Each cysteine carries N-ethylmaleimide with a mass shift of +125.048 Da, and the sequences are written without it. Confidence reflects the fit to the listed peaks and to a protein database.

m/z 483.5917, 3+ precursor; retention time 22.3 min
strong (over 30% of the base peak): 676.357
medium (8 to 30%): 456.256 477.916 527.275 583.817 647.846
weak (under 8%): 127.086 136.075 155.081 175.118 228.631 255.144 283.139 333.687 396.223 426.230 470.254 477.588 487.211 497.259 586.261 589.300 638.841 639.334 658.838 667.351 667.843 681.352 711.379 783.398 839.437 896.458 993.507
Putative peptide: PGQLNRPTEPSPR (99%)
Modifications: none
Formula: C61H101N21O20
Error: +0.1 ppm
Matched intensity: 93%
Bonds covered: 9 of 12
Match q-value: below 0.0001
Observed mass: 1447.753 Da
Order taken from the database: P7-E9, P10-S11
Ion assignments: a2 (127.086), b2 (155.081), y1 (175.118), y4++ (228.631), a3 (255.144), b3 (283.139), b6++ (333.687), b4 (396.223), y4 (456.256), y8++ (470.254), precursor-H2O+++ (477.588), precursor-NH3+++ (477.916), b9++ (497.259), y9++ (527.275), y10++ (583.817), b11++ (589.300), y11-H2O++ (638.841), y11-NH3++ (639.334), y11++ (647.846), y12-H2O++ (667.351), y12-NH3++ (667.843), y12++ (676.357), y7 (783.398), b9 (993.507)

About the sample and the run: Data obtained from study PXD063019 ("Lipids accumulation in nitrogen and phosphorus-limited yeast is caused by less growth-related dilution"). The study's record names Yarrowia lipolytica and Rhodotorula toruloides. The sample: strain: IFO0880; material: cells; method: label-free data-dependent acquisition, Orbitrap Fusion Lumos. Proteolysis: trypsin. Tandem mass spectra were obtained by HCD.